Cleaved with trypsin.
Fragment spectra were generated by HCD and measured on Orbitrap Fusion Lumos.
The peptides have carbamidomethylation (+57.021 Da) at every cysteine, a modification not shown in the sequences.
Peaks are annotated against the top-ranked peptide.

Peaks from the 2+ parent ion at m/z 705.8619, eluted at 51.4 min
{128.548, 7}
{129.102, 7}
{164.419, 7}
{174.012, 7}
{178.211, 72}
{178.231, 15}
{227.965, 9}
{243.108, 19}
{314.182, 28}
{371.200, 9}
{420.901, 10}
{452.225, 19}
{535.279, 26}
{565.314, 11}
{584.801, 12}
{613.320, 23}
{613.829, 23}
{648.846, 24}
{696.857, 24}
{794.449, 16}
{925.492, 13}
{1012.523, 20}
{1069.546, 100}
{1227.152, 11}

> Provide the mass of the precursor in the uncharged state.
Subtract 1.00728 from the m/z and multiply the result by 2: 1409.709 Da.

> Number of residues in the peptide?
15 residues.

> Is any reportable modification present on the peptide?
No.

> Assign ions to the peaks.
452.23 → y4
565.31 → y5 +I
794.45 → y7 +TK
925.49 → y8 +M
1012.52 → y9 +S
1069.55 → y10 +G
535.28 → y10^2
613.32 → y12^2 +GV
243.11 → b4
696.86 → precursor-H2O^2

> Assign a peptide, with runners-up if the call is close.
GGAGVGSMTKIYGGR (very strong)

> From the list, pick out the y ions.
y4, y5, y7, y8, y9, y10 and y12.

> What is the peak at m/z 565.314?
m/z 565.314, ion y5, the last 5 residues (IYGGR), charge 1+.

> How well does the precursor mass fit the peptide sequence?
Computed m/z 705.8615, giving +0.5 ppm error.

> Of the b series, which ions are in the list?
b4.